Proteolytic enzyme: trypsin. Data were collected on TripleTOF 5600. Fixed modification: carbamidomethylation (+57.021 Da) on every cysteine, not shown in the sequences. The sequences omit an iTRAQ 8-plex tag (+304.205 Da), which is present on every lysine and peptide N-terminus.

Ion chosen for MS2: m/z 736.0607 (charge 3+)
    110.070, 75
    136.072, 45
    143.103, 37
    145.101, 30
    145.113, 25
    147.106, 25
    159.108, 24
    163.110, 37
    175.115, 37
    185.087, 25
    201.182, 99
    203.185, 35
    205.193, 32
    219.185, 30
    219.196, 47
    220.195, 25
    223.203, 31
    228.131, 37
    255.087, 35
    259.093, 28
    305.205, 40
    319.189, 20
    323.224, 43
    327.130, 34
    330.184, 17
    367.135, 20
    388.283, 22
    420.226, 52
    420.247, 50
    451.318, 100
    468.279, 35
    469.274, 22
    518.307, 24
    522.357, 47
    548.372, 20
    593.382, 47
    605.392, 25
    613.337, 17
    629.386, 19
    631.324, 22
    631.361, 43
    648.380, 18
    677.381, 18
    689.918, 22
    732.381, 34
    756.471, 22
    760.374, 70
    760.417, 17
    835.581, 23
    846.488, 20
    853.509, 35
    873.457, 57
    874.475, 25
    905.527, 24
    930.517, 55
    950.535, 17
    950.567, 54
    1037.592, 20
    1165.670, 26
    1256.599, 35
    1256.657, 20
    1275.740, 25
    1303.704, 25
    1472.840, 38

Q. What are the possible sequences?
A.
#1 YYELGPNDPPYAAK - almost certain, 99%

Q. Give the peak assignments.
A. {"y(1)": 451.318, "b(3)": 760.374, "b(4)": 873.457, "y(6)": 950.567, "y(2)": 522.357, "y(3)": 593.382, "b(8)": 1256.599, "y(5)": 853.509, "b(1)": 468.279, "internal-PND": 327.130, "a(3)": 732.381, "b(2)-H2O": 613.337}

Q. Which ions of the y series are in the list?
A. y1, y2, y3, y5 and y6.

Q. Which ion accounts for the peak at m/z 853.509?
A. m/z 853.509 corresponds to y(5), i.e. the last 5 residues (PYAAK), charge 1+.

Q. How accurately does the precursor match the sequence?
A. Calc. m/z 736.0595, error +1.6 ppm.

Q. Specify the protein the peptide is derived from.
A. Uncharacterized protein (Ahy_A03g016103, A0A445E2B0), residues 45 to 58 (other genes whose proteins hold it: 1).